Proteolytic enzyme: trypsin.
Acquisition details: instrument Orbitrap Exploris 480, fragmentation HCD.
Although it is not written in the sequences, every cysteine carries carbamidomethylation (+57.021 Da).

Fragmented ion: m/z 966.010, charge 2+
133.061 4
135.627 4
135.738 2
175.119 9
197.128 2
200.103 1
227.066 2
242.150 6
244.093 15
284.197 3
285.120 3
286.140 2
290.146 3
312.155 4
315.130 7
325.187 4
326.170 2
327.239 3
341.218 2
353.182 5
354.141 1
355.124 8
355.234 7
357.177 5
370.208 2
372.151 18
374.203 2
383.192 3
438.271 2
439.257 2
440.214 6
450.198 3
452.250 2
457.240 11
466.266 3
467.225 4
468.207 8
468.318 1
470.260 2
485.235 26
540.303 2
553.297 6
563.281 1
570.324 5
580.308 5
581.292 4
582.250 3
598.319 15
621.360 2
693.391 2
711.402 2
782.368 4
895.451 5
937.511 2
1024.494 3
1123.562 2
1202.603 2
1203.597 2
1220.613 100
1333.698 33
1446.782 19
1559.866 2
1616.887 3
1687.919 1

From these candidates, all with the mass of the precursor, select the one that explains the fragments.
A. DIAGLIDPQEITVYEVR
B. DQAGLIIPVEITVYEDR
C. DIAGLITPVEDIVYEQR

DQAGLIIPVEITVYEDR, labeled B. b and y ions matched in the spectrum: 3 for A, 19 for B and 3 for C.

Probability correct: 99%
Assigned peaks: y1 175.119; y2 290.146; y4 582.250; y6 782.368; y7 895.451; y8 1024.494; y9 1123.562; y10 1220.613; y11 1333.698; y12 1446.782; y13 1559.866; y14 1616.887; y15 1687.919; b2 244.093; b3 315.130; b4 372.151; b5 485.235; b6 598.319; b7 711.402; y10-H2O 1202.603; y10-NH3 1203.597; b2-NH3 227.066; b4-H2O 354.141; b4-NH3 355.124; b5-H2O 467.225; b5-NH3 468.207; b6-H2O 580.308; b6-NH3 581.292; b7-H2O 693.391; a5 457.240; a6 570.324; internal-PV 197.128; internal-QA 200.103; internal-AGL 242.150; internal-GLI 284.197; internal-PVE 326.170; internal-AGLI 355.234; internal-QAGL 370.208; internal-IPVE 439.257; internal-PVEIT 540.303